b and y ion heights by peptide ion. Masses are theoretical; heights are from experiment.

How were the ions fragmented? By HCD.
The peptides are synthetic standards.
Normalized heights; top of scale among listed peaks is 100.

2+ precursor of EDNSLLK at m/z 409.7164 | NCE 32
147.113 100 y1
245.077 3 b2
260.197 78 y2
373.281 15 y3
460.313 29 y4
574.356 22 y5
689.383 13 y6

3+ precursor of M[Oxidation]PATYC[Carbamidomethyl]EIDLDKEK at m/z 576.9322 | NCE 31
147.113 14 y1
202.629 3 y3²⁺
245.095 14 b2
276.155 9 y2
316.133 9 b3
316.684 9 y5²⁺
374.198 13 y6²⁺
404.250 21 y3
417.180 11 b4
430.740 18 y7²⁺
495.261 3 y8²⁺
519.277 23 y4
575.276 24 y9²⁺
580.244 15 b5
632.361 33 y5
656.808 19 y10²⁺
707.332 16 y11²⁺
740.274 13 b6
742.851 18 y12²⁺
747.388 100 y6
791.377 27 y13²⁺
860.472 33 y7
869.317 26 b7
989.515 14 y8
1097.428 2 b9
1149.546 5 y9
1312.609 2 y10

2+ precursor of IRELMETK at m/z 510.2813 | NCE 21
147.113 15 y1
248.160 82 y2
377.203 4 y3
437.229 2 b7²⁺
453.739 1 y7²⁺
512.319 3 b4
643.360 9 b5
750.370 5 y6
772.402 100 b6
873.450 23 b7

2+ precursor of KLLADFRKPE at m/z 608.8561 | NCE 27
148.060 9 y1
242.186 26 b2
245.113 30 y2
338.692 2 y5²⁺
355.270 18 b3
373.208 7 y3
426.307 10 b4
431.725 5 y7²⁺
486.803 8 b8²⁺
488.267 53 y8²⁺
529.309 5 y4
535.329 12 b9²⁺
541.334 20 b5
544.809 51 y9²⁺
676.378 59 y5
688.403 2 b6
791.405 31 y6
844.504 5 b7
862.442 60 y7
972.599 19 b8
975.526 100 y8
1088.610 35 y9

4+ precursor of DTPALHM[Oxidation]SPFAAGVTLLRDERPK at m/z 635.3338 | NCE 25
147.113 1 y1
217.082 21 b2
244.166 1 y2
314.135 1 b3
385.172 1 b4
435.195 1 b8²⁺
452.265 3 y12³⁺
475.944 2 y13³⁺
483.721 2 b9²⁺
513.806 1 y8²⁺
529.309 2 y4
557.255 3 b10²⁺
557.318 9 y15³⁺
564.330 3 y9²⁺
586.328 1 y16³⁺
592.774 4 b11²⁺
613.864 3 y10²⁺
628.292 2 b12²⁺
635.340 22 y17³⁺
642.375 23 y11²⁺
677.894 21 y12²⁺
681.026 3 y18³⁺
713.412 21 y13²⁺
718.721 4 y19³⁺
742.400 4 y20³⁺
774.751 100 y21³⁺
782.350 1 b7
786.946 6 y14²⁺
808.434 1 y22³⁺
835.473 6 y15²⁺
869.382 3 b8
878.989 2 y16²⁺
952.507 1 y17²⁺
1113.503 1 b10

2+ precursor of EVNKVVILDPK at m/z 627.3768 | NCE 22
147.113 3 y1
229.118 1 b2
244.166 100 y2
343.161 1 b3
359.193 4 y3
471.256 3 b4
472.277 1 y4
513.321 7 y9²⁺
562.856 1 y10²⁺
570.325 7 b5
585.361 3 y5
669.393 4 b6
684.429 8 y6
782.477 4 b7
783.497 10 y7
895.561 4 b8
1010.588 59 b9
1025.635 2 y9

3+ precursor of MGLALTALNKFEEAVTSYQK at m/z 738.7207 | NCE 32
147.113 16 y1
189.069 70 b2
275.171 23 y2
302.153 100 b3
373.190 52 b4
438.235 21 y3
486.274 10 b5
525.267 34 y4
587.322 5 b6
626.314 73 y5
645.350 3 b12²⁺
658.359 9 b7
665.338 15 y11²⁺
709.871 3 b13²⁺
722.359 19 y12²⁺
725.383 33 y6
771.443 5 b8
778.901 22 y13²⁺
796.420 38 y7
814.420 32 y14²⁺
864.944 81 y15²⁺
885.486 2 b9
921.486 51 y16²⁺
925.463 31 y8
957.004 47 y17²⁺
1013.546 9 y18²⁺
1034.525 4 b19²⁺
1042.057 26 y19²⁺
1054.505 37 y9
1160.650 3 b11
1201.573 50 y10
1289.692 4 b12
1329.668 11 y11
1418.735 1 b13
1443.711 16 y12
1556.796 4 y13
1627.833 3 y14

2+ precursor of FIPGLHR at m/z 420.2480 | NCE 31
175.119 13 y1
241.645 2 y4²⁺
261.160 5 b2
290.172 82 y5²⁺
312.178 6 y2
346.714 1 y6²⁺
425.262 7 y3
482.283 35 y4
579.336 100 y5
692.420 1 y6

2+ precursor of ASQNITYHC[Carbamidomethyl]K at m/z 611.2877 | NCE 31
147.113 8 y1
159.076 16 b2
307.143 50 y2
401.178 30 b4
444.202 57 y3
514.262 11 b5
532.253 13 y8²⁺
575.769 29 y9²⁺
607.266 28 y4
708.313 100 y5
821.397 32 y6
935.440 83 y7
1063.499 16 y8

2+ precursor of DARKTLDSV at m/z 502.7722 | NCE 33
118.086 40 y1
187.071 9 b2
205.118 77 y2
320.145 10 y3
343.203 20 b6²⁺
400.717 70 b7²⁺
444.233 46 b8²⁺
445.259 55 y8²⁺
471.267 22 b4
572.315 16 b5
685.399 64 b6
800.426 100 b7
887.458 15 b8